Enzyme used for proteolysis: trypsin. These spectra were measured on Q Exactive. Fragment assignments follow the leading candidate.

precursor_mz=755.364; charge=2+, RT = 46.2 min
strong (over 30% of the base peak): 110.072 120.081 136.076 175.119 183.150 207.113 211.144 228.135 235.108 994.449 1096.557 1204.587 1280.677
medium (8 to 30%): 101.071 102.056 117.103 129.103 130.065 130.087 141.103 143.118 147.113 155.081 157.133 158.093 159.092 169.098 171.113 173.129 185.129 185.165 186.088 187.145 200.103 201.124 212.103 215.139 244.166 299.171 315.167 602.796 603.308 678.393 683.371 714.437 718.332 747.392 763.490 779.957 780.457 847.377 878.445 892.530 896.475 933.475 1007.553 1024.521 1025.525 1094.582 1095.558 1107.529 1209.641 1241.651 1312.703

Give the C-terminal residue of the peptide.
R, arginine.

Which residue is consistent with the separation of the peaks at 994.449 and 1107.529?
Gap: 113.080 | Match: leucine or isoleucine (L/I) | Residue mass: 113.084

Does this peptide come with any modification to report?
Negative.

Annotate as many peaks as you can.
175.119 → y1
603.308 → y5
718.332 → y6
847.377 → y7
994.449 → y8
1107.529 → y9
1204.587 → y10
602.796 → y10++
235.108 → b2
158.093 → y1-NH3
207.113 → a2
102.056 → immonium E
120.081 → immonium F

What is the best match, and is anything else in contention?
SFAPIFEDVAEER [firm]

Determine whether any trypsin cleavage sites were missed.
No site was missed.